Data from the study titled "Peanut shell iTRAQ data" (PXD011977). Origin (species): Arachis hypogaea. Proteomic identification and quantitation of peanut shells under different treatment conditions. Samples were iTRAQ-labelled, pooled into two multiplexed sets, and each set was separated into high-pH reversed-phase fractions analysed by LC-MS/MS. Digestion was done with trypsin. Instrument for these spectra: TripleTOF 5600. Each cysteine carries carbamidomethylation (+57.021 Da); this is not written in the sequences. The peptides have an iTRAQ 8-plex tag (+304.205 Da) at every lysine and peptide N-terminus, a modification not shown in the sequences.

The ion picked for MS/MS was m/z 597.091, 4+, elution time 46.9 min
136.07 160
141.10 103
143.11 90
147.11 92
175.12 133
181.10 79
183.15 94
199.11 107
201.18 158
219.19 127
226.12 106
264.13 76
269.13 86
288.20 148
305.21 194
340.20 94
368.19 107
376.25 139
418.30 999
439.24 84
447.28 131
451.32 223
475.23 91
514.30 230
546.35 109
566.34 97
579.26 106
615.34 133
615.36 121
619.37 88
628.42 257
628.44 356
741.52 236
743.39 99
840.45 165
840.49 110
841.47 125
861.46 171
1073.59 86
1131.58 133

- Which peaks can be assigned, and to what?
  y1 = 175.12 | y2 = 288.20 | y4 = 514.30 | y5 = 615.34 | y6 = 743.39 | y7 = 840.45 | y10 = 1131.58 | b1 = 418.30 | b3 = 628.44 | b4 = 741.52 | internal PT-H2O = 181.10 | internal PT = 199.11 | internal PQ = 226.12 | tag ion = 305.21

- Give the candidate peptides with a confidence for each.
  LPILPTTTIGSFPQTPELR [0.99]

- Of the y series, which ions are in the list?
  y1, y2, y4, y5, y6, y7 and y10.

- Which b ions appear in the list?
  b1, b3 and b4.

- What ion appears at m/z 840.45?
  The peak at m/z 840.45 is assigned to y7, which represents the last 7 residues (PQTPELR), charge 1+.